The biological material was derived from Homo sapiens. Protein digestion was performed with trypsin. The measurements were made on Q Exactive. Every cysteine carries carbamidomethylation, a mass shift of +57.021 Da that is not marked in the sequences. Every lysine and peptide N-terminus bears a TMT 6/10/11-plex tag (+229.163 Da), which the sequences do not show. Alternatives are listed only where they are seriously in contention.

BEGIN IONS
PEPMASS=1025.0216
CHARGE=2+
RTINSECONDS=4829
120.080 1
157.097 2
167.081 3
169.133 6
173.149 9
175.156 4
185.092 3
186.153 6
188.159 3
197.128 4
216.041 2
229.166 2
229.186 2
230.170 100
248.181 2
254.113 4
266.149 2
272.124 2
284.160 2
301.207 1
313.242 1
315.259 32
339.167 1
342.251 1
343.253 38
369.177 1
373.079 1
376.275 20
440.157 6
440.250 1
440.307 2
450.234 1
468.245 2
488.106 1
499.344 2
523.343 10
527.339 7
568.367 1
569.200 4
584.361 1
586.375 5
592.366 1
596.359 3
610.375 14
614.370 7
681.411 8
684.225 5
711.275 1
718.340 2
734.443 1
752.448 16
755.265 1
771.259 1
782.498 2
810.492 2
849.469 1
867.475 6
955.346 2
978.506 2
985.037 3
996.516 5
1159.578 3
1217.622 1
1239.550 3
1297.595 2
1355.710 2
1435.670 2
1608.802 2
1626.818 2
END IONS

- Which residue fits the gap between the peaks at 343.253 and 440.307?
  The two peaks differ by 97.054; this matches proline (P), residue mass 97.053.

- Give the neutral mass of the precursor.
  In daltons, 2048.029, from (m/z − 1.00728) × 2.

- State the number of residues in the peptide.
  It contains 14 residues.

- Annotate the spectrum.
  376.275 y1+
523.343 y2+
610.375 y3+
681.411 y4+
752.448 y5+
867.475 y6+
996.516 y7+
1239.550 y8+
1435.670 y10+
718.340 y10++
343.253 b1+
440.307 b2+
527.339 b3+
614.370 b4+
810.492 b6+
1297.595 b9+
592.366 y3-H2O+
734.443 y5-H2O+
849.469 y6-H2O+
978.506 y7-H2O+
596.359 b4-H2O+
315.259 a1+
499.344 a3+
586.375 a4+
782.498 a6+
157.097 PS-CO internal
167.081 PS-H2O internal
169.133 PV-CO internal
185.092 PS internal
197.128 PV internal
254.113 PSS-H2O internal
266.149 SPV-H2O internal
272.124 PSS internal
284.160 SPV internal
369.177 PSSP internal
373.079 Y[Phospho]E internal
440.157 PVY[Phospho] internal
468.245 PSSPV internal
488.106 Y[Phospho]ED internal
569.200 PVY[Phospho]E internal
684.225 PVY[Phospho]ED internal
711.275 PSSPVY[Phospho] internal
755.265 PVY[Phospho]EDA internal
120.080 Imm-F
216.041 Imm-Y(ph)
230.170 whole tag

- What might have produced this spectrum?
  LPSSPVY[Phospho]EDAASFK - high

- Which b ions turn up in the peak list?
  b1, b2, b3, b4, b6 and b9.

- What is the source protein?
  Src substrate cortactin (CTTN, Q14247), residues 415 to 428.

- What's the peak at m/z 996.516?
  The signal at m/z 996.516 corresponds to y7+, namely the last 7 residues (EDAASFK), charge 1+.

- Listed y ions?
  y1, y2, y3, y4, y5, y6, y7, y8 and y10.